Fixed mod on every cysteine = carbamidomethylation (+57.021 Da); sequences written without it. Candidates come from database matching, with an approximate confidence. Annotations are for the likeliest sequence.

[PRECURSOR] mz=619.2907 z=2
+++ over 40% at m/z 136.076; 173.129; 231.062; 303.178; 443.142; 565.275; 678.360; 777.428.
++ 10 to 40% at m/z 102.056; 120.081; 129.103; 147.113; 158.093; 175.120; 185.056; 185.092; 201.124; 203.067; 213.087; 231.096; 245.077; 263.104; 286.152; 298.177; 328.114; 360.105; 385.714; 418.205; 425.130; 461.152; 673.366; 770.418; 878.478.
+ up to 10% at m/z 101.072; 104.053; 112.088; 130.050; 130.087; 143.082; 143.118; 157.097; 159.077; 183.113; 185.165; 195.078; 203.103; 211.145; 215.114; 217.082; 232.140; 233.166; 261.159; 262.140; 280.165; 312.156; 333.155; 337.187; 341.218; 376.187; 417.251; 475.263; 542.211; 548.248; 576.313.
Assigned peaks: 175.120 -> y1 +R; 232.140 -> y2 +G; 303.178 -> y3 +A; 418.205 -> y4 +D; 565.275 -> y5 +F; 678.360 -> y6 +I; 777.428 -> y7 +V; 878.478 -> y8 +T; 231.062 -> b2 +DD; 360.105 -> b3 +E; 461.152 -> b4 +T; 158.093 -> y1-NH3; 215.114 -> y2-NH3; 286.152 -> y3-NH3; 548.248 -> y5-NH3; 443.142 -> b4-H2O; 542.211 -> b5-H2O; 203.067 -> a2; 173.129 -> internal-TV-CO; 183.113 -> internal-TV-H2O; 201.124 -> internal-TV; 203.103 -> internal-ET-CO; 213.087 -> internal-ET-H2O; 217.082 -> internal-DE-CO; 231.096 -> internal-ET; 233.166 -> internal-IF-CO; 245.077 -> internal-DE; 261.159 -> internal-IF; 263.104 -> internal-FD; 376.187 -> internal-IFD; 102.056 -> immonium E; 112.088 -> immonium R-NH3; 120.081 -> immonium F
Potential peptides:
1. DDETVIFDAGR, probability 0.99
Modified residues: none | Chemical formula: C52H80N14O21 | Precursor error: +3.7 ppm | Share of listed intensity explained: 69% | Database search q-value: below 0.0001 | Protein match: Uncharacterized protein (HMPREF9195_01868, A0AA87NLK1) | Residues: 332-342 | Neutral mass: 1236.567 Da | Stretches of unproven order: none

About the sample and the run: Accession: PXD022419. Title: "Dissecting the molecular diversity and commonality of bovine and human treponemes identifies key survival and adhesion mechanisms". Experimental condition: material: cell pellet. Proteolysis was carried out with trypsin. Spectra were acquired on Q Exactive.